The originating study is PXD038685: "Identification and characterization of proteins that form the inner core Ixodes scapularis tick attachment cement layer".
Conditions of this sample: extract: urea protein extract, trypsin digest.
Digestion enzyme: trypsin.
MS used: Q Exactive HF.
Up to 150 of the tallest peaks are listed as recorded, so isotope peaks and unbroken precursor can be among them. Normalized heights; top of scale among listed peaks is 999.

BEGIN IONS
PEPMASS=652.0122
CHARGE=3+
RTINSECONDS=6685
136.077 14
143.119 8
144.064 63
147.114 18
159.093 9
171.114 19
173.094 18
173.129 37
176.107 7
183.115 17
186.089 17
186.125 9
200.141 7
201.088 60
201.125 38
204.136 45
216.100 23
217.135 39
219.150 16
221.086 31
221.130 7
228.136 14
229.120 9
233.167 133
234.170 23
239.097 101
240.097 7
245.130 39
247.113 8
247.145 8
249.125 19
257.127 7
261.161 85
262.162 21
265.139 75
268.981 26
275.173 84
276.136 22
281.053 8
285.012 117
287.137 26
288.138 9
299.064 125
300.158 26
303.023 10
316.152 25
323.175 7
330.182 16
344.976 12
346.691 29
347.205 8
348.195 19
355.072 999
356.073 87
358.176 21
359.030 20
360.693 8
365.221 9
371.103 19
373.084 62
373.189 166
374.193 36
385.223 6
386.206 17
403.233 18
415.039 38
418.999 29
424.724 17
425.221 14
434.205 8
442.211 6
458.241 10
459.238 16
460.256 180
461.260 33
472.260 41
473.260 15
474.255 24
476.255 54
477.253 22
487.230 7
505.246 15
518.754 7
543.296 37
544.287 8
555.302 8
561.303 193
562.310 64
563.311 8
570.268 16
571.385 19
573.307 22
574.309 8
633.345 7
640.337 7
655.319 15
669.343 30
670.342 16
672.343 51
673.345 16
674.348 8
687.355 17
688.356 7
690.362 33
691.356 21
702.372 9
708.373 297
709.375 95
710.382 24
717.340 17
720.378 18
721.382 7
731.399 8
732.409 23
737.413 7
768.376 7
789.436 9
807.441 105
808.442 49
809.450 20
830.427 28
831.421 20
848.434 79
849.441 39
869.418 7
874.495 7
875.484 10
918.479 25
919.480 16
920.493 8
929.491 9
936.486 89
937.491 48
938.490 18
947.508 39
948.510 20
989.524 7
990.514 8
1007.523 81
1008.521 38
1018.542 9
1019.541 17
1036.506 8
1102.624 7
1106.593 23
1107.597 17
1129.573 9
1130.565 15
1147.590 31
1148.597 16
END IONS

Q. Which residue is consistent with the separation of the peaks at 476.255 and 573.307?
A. Peak-to-peak difference 97.052; matches proline (P), residue mass 97.053.

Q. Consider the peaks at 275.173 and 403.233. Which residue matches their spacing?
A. The residue mass of glutamine (Q) is 128.059, which matches the gap of 128.060.

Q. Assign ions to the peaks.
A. {"147.11": "y1", "204.14": "y2", "275.17": "y3", "403.23": "y4", "460.26": "y5", "561.30": "y6", "708.37": "y7", "807.44": "y8", "936.49": "y9", "1007.52": "y10", "1106.59": "y11", "261.16": "b2", "348.20": "b3", "476.26": "b4", "573.31": "b5", "720.38": "b6", "848.43": "b7", "947.51": "b8", "1018.54": "b9", "1147.59": "b10", "186.13": "y2-H2O", "385.22": "y4-H2O", "386.21": "y4-NH3", "543.30": "y6-H2O", "690.36": "y7-H2O", "789.44": "y8-H2O", "918.48": "y9-H2O", "330.18": "b3-H2O", "458.24": "b4-H2O", "555.30": "b5-H2O", "702.37": "b6-H2O", "830.43": "b7-H2O", "929.49": "b8-H2O", "1129.57": "b10-H2O", "1130.57": "b10-NH3", "233.17": "a2", "257.13": "internal GQA", "287.14": "internal TGQ", "300.16": "internal VAE", "358.18": "internal TGQA", "373.19": "internal QPF", "434.21": "internal FTGQ", "472.26": "internal PFQV", "672.34": "internal PFQVAE", "234.17": "a2 isotope", "262.16": "b2 isotope", "288.14": "internal TGQ isotope", "374.19": "internal QPF isotope", "461.26": "y5 isotope", "473.26": "internal PFQV isotope", "562.31": "y6 isotope", "563.31": "y6 2nd isotope", "574.31": "b5 isotope", "673.35": "internal PFQVAE isotope", "674.35": "internal PFQVAE 2nd isotope", "709.38": "y7 isotope", "710.38": "y7 2nd isotope", "721.38": "b6 isotope", "808.44": "y8 isotope", "809.45": "y8 2nd isotope", "849.44": "b7 isotope", "919.48": "y9-H2O isotope", "937.49": "y9 isotope", "938.49": "y9 2nd isotope", "948.51": "b8 isotope", "1008.52": "y10 isotope", "1107.60": "y11 isotope", "1148.60": "b10 isotope"}

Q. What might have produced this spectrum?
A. FLSQPFQVAEVFTGQAGK
Confidence: 0.99

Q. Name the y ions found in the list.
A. y1, y2, y3, y4, y5, y6, y7, y8, y9, y10 and y11.

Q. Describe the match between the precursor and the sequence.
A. The deviation from the calculated m/z of 652.0071 is +7.7 ppm.